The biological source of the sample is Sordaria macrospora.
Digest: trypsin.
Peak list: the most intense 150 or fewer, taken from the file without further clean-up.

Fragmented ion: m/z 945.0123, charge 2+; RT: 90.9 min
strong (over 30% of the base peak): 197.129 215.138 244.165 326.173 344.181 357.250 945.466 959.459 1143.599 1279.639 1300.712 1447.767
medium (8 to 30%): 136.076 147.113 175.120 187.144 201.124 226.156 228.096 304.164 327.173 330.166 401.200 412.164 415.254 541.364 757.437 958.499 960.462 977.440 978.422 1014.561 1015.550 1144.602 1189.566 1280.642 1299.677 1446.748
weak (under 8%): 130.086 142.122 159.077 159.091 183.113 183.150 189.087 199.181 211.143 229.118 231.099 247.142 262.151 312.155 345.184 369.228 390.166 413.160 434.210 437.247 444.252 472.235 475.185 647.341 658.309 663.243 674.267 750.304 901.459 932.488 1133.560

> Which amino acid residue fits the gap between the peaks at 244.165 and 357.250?
A gap of 113.085 fits leucine or isoleucine (L/I), residue mass 113.084.

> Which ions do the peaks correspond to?
y1	147.113
y2	244.165
y3	357.250
y5	541.364
y7	757.437
y9	1014.561
y10	1143.599
y12	1299.677
y13	1446.748
b2	215.138
b3	344.181
b6	647.341
y1-NH3	130.086
y2-H2O	226.156
b2-H2O	197.129
b3-H2O	326.173
a2	187.144
int(AS)	159.077
int(IP-CO)	183.150
int(EV-CO)	201.124
int(IP)	211.143
int(EV)	229.118
int(TE)	231.099
int(VF)	247.142
int(VFG)	304.164
int(TEV-H2O)	312.155
int(TEV)	330.166
int(SEAI)	401.200
Imm-W	159.091
b3-H2O iso1	327.173
b3 iso1	345.184
y10 iso1	1144.602

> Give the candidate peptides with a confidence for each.
LTEVFGVEWASEAIIPK
Confidence: 0.90
Also possible: none

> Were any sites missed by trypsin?
None.

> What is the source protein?
Protein phosphatase PP2A regulatory subunit A (SMACR_01919, A0A8S8ZHQ9), residues 468 to 484.